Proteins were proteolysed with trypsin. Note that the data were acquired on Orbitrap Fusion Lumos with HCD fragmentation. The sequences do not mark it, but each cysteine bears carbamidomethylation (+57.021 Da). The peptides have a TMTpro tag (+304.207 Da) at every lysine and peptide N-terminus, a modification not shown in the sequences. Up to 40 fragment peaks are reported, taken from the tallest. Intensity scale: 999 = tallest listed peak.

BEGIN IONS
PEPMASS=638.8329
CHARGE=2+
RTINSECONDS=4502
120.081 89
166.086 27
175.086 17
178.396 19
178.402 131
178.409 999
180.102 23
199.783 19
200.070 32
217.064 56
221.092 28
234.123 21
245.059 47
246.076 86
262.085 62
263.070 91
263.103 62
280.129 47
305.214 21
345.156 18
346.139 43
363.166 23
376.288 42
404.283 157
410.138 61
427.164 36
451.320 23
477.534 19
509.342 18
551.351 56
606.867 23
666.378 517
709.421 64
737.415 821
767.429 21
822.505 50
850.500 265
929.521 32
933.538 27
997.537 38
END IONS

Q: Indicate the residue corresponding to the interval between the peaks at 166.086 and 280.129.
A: The spacing of 114.043 matches asparagine (N), whose residue mass is 114.043.

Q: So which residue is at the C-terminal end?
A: Phenylalanine, written F.

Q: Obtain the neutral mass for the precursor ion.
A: Taking the proton mass 1.00728 off the m/z and then multiplying by 2 gives 1275.651 Da.

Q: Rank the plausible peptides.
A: VFDAIM[Oxidation]NF (99%)

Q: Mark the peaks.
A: y1 166.086 | y2 280.129 | y3 427.164 | b1 404.283 | b2 551.351 | b3 666.378 | b4 737.415 | b5 850.500 | b6 997.537 | y2-NH3 263.103 | y3-CH4SO 363.166 | y3-NH3 410.138 | b6-CH4SO 933.538 | a1 376.288 | a4 709.421 | a5 822.505 | int M[Oxidation]N 262.085 | immonium F 120.081 | whole tag 305.214

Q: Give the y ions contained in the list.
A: y1, y2 and y3.

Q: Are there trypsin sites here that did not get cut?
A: None present.

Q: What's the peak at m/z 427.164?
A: The identity of the m/z 427.164 peak is y3: the last 3 residues (MNF), charge 1+.